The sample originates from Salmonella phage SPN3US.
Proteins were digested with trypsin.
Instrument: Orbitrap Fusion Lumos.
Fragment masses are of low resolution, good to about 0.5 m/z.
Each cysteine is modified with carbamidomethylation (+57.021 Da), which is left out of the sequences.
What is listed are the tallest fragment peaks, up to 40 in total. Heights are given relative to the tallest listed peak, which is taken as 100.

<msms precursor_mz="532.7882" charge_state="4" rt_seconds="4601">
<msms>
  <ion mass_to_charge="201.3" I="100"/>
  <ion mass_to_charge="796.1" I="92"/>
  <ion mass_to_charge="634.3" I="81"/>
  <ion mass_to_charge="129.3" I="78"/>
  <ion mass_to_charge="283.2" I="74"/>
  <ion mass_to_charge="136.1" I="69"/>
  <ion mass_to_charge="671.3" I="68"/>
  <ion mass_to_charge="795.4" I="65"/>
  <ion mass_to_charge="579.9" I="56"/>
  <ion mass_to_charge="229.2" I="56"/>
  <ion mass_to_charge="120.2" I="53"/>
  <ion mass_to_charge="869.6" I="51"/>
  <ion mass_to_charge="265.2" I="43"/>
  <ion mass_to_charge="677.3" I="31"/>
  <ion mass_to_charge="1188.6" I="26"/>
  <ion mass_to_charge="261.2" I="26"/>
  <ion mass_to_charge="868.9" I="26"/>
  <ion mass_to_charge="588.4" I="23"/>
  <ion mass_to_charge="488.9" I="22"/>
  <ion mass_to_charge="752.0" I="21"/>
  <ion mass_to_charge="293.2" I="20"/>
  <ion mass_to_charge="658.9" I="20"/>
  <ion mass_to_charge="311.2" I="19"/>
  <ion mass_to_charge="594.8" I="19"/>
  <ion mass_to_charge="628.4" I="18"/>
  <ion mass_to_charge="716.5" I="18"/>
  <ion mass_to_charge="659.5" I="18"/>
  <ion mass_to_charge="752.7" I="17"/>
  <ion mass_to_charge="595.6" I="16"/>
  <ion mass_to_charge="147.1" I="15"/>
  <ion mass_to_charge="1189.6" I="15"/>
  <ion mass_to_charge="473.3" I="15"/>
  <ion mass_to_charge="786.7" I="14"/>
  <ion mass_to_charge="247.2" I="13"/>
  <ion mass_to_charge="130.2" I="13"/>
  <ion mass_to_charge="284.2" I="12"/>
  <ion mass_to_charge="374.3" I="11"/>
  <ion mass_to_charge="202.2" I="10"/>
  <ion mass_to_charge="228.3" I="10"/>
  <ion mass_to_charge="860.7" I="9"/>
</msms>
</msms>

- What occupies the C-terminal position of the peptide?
  Lysine, written K.

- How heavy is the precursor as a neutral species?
  With 1.00728 as the proton mass, (m/z − 1.00728) × 4 = 2127.124 Da.

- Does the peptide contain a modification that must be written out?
  Nope.

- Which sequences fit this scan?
  * VEYFSSVKPDLFKDVINK, 0.99

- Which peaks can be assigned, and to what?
  120.2: immonium F, 129.3: y1-H2O, 136.1: immonium Y, 147.1: y1, 201.3: a2, 229.2: b2, 261.2: y2, 374.3: y3, 473.3: y4, 488.9: y8 2+, 579.9: y15 3+, 588.4: y5, 594.8: y10 2+, 634.3: y16 3+, 658.9: y11 2+, 677.3: y17 3+, 716.5: y6, 752.0: y13 2+, 786.7: y14-H2O 2+, 795.4: y14 2+, 868.9: y15 2+ or b15-H2O 2+, 1188.6: y10, 1189.6: y10 13C

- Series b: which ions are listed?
  b2.

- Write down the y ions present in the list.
  y1, y2, y3, y4, y5, y6, y8, y10, y11, y13, y14, y15, y16 and y17.

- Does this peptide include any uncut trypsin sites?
  Count: 1. Location: after K13.